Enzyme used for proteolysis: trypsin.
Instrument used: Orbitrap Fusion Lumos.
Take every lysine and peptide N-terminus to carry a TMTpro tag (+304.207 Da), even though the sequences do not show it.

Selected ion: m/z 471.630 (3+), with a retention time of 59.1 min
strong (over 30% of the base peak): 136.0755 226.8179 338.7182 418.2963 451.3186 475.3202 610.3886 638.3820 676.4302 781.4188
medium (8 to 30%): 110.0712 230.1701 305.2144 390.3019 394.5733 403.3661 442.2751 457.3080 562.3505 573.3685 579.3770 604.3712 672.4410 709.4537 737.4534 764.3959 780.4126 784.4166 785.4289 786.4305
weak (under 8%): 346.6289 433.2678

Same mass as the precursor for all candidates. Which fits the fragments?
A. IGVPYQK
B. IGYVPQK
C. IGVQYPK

The peptide is IGYVPQK (B). Ion matches (b and y): 4 for A, 8 for B and 3 for C.

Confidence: 99%
Annotated peaks: [(136.0755, "Imm-Y"), (305.2144, "whole tag"), (338.7182, "y3++"), (390.3019, "a1"), (418.2963, "b1"), (451.3186, "y1"), (457.3080, "b2-H2O"), (475.3202, "b2"), (562.3505, "y2-NH3"), (579.3770, "y2"), (610.3886, "a3"), (638.3820, "b3"), (676.4302, "y3"), (709.4537, "a4"), (737.4534, "b4")]